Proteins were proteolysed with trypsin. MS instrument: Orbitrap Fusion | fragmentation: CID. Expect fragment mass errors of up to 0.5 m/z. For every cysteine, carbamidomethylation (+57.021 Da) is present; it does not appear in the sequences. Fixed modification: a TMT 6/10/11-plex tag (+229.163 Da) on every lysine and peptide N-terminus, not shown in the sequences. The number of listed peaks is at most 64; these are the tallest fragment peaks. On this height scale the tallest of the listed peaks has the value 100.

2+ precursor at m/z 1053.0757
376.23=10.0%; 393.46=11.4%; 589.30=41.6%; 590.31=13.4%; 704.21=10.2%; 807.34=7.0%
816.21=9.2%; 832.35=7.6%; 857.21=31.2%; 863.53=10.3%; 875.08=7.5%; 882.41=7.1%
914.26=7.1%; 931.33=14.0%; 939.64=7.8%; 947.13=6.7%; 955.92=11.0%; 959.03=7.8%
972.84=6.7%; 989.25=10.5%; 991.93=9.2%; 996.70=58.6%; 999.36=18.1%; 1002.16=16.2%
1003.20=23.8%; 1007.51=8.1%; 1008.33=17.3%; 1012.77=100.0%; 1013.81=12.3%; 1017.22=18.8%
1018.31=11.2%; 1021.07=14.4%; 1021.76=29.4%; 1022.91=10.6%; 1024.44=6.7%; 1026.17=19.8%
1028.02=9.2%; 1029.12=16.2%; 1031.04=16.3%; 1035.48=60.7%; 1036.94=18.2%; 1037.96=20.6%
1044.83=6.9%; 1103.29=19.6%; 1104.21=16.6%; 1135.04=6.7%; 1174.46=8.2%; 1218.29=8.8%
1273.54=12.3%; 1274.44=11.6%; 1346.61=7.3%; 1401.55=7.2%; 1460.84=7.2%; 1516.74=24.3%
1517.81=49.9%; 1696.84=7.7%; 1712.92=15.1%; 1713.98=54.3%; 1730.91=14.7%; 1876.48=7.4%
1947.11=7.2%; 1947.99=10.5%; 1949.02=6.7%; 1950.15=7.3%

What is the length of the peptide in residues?
The peptide has 15 residues.

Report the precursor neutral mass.
With 1.00728 as the proton mass, (m/z − 1.00728) × 2 = 2104.137 Da.

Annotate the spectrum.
{"y1": 376.23, "y4": 704.21, "y5": 832.35, "y6": 931.33, "y14": 1712.92, "b9": 1174.46, "b10": 1273.54, "b11": 1401.55, "y6-NH3": 914.26, "y3 or b3": 589.30, "b6-NH3 or y14²⁺": 857.21, "b7 or y7": 1002.16, "b8 or y8": 1103.29, "y12 or b12": 1516.74, "b10 13C": 1274.44}

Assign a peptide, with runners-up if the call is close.
YPVGNNQTAVQDNVK (confidence 99%)